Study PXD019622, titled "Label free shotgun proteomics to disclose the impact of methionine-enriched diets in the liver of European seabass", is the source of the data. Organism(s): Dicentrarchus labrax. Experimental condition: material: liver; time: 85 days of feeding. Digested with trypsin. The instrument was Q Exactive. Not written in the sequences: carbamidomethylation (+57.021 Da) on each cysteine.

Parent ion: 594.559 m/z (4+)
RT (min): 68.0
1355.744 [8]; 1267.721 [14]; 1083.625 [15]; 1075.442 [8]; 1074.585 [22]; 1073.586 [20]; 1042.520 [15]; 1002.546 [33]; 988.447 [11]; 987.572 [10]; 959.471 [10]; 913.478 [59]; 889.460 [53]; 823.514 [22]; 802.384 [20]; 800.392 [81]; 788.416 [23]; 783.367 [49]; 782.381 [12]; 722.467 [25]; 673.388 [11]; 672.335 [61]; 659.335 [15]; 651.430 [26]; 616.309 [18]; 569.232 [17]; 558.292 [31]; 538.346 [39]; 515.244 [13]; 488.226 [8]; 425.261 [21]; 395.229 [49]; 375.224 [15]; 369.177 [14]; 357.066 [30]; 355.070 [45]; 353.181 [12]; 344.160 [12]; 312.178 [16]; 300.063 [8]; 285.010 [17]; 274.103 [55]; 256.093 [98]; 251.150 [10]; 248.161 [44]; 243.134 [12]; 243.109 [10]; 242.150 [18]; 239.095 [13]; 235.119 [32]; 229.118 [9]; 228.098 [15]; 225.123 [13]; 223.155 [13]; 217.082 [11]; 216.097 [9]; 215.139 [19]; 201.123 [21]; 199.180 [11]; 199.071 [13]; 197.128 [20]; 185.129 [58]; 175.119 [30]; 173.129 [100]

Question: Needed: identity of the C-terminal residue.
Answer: Arginine, R.

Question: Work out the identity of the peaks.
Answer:
- 175.119: y1
- 312.178: y2
- 425.261: y3
- 538.346: y4
- 651.430: y5
- 722.467: y6
- 823.514: y7
- 1083.625: y9
- 1267.721: y11
- 201.123: b2
- 672.335: b6
- 173.129: a2
- 369.177: int. SPSP

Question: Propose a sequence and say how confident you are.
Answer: SIQSQQDPHSPSPYTALILHR 0.99
Likely co-fragmented peptide: IALTDNALVEK, charge 2, m/z 593.84; its peaks: b2 185.129, y3 375.224, y6 673.388, y7 788.416, y8 889.460, y9 1002.546, y10 1073.586